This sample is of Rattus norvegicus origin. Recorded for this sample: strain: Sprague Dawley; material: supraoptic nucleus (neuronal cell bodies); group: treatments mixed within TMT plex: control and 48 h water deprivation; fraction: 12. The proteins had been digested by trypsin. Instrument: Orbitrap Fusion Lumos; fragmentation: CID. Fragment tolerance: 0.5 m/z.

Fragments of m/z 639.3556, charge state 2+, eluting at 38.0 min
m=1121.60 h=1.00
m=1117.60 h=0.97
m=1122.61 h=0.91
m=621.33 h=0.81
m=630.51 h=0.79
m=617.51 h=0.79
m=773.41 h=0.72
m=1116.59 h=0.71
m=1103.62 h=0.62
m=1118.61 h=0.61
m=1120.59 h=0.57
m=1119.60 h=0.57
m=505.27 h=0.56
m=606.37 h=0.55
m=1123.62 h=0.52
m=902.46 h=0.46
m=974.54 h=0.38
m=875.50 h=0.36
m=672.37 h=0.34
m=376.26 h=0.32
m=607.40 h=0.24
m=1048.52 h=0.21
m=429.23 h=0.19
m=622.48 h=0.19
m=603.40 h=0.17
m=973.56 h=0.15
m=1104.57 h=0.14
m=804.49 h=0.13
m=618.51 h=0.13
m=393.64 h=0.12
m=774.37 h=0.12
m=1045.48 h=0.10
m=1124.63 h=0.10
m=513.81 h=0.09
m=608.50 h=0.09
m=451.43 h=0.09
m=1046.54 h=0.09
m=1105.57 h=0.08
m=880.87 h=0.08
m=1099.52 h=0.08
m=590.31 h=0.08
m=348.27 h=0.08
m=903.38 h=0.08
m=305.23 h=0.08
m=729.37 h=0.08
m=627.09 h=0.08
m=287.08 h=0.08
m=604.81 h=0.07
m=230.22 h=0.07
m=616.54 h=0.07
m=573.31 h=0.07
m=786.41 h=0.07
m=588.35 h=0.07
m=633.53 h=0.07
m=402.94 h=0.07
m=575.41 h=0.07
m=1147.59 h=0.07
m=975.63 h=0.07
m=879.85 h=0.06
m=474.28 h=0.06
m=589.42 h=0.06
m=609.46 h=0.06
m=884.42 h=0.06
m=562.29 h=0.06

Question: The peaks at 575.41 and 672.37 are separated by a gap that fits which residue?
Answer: That is a gap of 96.96, so it matches proline (P) (residue mass 97.05).

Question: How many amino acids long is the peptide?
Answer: It has 9 residues.

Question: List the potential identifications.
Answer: [TMTpro]-AETPTAVER
Match probability: 99%

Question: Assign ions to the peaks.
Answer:
  474.28 y4+
  575.41 y5+
  672.37 y6+
  773.41 y7+
  902.46 y8+
  376.26 b1+
  505.27 b2+
  606.37 b3+
  804.49 b5+
  875.50 b6+
  974.54 b7+
  1103.62 b8+
  287.08 y2-NH3+
  884.42 y8-H2O+
  588.35 b3-H2O+
  786.41 b5-H2O+
  348.27 a1+
  630.51 prec-H2O++
  607.40 b3+ M+1
  774.37 y7+ M+1
  903.38 y8+ M+1
  975.63 b7+ M+1
  1104.57 b8+ M+1

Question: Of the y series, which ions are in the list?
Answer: y4, y5, y6, y7 and y8.

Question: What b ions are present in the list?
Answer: b1, b2, b3, b5, b6, b7 and b8.